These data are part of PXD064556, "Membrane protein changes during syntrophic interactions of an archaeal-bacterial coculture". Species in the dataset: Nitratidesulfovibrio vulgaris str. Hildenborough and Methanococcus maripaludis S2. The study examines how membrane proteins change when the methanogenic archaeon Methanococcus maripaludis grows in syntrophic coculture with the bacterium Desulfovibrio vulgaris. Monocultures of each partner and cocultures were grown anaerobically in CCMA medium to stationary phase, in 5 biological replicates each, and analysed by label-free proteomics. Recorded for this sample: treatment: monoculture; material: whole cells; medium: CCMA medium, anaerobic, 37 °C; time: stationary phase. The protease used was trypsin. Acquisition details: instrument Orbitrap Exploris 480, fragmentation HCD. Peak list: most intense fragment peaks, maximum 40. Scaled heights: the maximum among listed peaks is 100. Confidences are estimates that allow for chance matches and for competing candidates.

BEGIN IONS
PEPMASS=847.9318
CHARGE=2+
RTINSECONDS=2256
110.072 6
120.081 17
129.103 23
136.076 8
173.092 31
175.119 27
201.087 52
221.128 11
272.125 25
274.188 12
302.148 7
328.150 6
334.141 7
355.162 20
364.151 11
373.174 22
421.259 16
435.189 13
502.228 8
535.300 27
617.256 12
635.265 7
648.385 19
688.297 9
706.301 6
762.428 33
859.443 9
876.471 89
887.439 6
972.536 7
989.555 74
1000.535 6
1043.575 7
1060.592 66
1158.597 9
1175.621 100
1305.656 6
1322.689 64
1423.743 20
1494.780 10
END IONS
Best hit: AEATFDALNNLNFVR [near certain]
Mods: none; Mass error: +3.9 ppm; Matched intensity: 92%; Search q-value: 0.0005; From protein: Small ribosomal subunit protein uS5 (rps5, Q6LXD3); Neutral mass: 1693.849 Da; Peptide ends: one end was not made by the enzyme; Residues whose order the peaks leave open: A1-E2
Fragment assignments: 1175.621 y(10) | 876.471 y(7) | 989.555 y(8) | 1060.592 y(9) | 1322.689 y(11) | 201.087 b(2) | 762.428 y(6) | 173.092 a(2) | 535.300 y(4) | 175.119 y(1) | 272.125 b(3) | 373.174 b(4) | 355.162 b(4)-H2O | 1423.743 y(12) | 648.385 y(5) | 120.081 Imm-F | 421.259 y(3) | 435.189 int(ATFD) | 617.256 b(6)-H2O | 274.188 y(2) | 364.151 int(TFD) | 1494.780 y(13) | 688.297 b(7)-H2O | 859.443 y(7)-NH3 | 1158.597 y(10)-NH3 | 502.228 b(5)-H2O | 972.536 y(8)-NH3 | 334.141 int(FDA) | 635.265 b(6) | 1043.575 y(9)-NH3 | 706.301 b(7) | 1305.656 y(11)-NH3